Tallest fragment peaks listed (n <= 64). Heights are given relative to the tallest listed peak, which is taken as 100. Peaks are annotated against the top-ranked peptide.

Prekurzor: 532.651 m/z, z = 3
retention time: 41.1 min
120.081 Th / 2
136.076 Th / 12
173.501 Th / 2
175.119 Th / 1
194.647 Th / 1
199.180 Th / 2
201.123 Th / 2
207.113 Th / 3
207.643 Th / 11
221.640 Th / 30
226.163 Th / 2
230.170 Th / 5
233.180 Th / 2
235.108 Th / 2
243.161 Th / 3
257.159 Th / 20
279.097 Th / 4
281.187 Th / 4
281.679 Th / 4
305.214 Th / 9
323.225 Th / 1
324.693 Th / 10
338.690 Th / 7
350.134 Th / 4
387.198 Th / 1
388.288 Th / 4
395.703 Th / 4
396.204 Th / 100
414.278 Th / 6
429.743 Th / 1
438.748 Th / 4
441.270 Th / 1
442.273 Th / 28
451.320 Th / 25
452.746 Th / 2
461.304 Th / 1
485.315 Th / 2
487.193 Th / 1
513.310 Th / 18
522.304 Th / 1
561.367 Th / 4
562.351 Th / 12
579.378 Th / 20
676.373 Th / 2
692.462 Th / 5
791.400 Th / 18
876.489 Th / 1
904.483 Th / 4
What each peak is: y1 at 451.32 | y1(2+) at 226.16 | y2 at 579.38 | y3 at 692.46 | b1 at 442.27 | b1(2+) at 221.64 | b2 at 513.31 | b2(2+) at 257.16 | b3 at 676.37 | b3(2+) at 338.69 | b4 at 791.40 | b4(2+) at 396.20 | b5 at 904.48 | b5(2+) at 452.75 | y2-H2O at 561.37 | y2-NH3 at 562.35 | y2-NH3(2+) at 281.68 | b4-H2O(2+) at 387.20 | a1 at 414.28 | a2 at 485.32 | a5 at 876.49 | int. AY-CO at 207.11 | int. AY at 235.11 | int. YD at 279.10 | int. AYD at 350.13 | immonium Y at 136.08 | intact tag at 305.21
Ranked matches:
- (+304.21)-HAYDLIQK(+304.21) | secure
Mods: a TMTpro tag on the N-terminus and a TMTpro tag on K8
Calculated mass: 1594.9328 Da
Intensity explained: 84%
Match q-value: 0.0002
From protein: Protein VAC14 homolog (Vac14, Q80W92)
Protein's organism: Rattus norvegicus
Precursor neutral mass: 1594.931 Da
Order taken from the database: none

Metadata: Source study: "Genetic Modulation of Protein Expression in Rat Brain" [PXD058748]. Origin (species): Rattus norvegicus. Experimental condition: material: whole brain. Enzyme used for proteolysis: trypsin. The spectra come from Orbitrap Fusion, and fragmentation was by HCD.